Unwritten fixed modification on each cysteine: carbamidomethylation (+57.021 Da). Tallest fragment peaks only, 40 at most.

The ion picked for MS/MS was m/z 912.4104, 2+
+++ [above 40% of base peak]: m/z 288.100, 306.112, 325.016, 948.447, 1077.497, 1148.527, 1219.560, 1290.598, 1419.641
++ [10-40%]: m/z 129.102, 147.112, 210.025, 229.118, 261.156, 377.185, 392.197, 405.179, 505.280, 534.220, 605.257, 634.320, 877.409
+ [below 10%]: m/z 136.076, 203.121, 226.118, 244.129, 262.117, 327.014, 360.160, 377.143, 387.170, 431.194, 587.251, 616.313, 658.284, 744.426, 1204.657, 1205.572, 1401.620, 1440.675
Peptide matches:
  SSMVEAAAEANEELMNK	99%
Molecular formula: C73H122N20O30S2
Precursor error: -0.8 ppm
Intensity explained: 86%
Bond coverage: 13 of 16
Source protein: Elongation factor G 1 (fusA, Q9HWD2)
Residues: 220-236
Precursor neutral mass: 1822.806 Da
Order not fixed by the main ion series: S1-M3, N11-E12
Matched peaks: y1 +K (147.11), y2 +N (261.16), y3 +M (392.20), y4 +L (505.28), y5 +E (634.32), y7 +NE (877.41), y8 +A (948.45), y9 +E (1077.50), y10 +A (1148.53), y11 +A (1219.56), y12 +A (1290.60), y13 +E (1419.64), b3 +SSM (306.11), b4 +V (405.18), b5 +E (534.22), b6 +A (605.26), y1-H2O (129.10), y2-NH3 (244.13), y5-H2O (616.31), y13-H2O (1401.62), b3-H2O (288.10), b4-H2O (387.17), b6-H2O (587.25), b7-H2O (658.28), a4 (377.19), internal-VE (229.12), internal-MVE (360.16), internal-MVEA (431.19)

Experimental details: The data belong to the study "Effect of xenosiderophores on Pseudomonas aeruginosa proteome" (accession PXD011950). Species of origin: Pseudomonas aeruginosa PAO1. The sample: strain: PAO1; material: cell lysate; medium: iron-starvation medium. Digestion: trypsin. The data come from Q Exactive.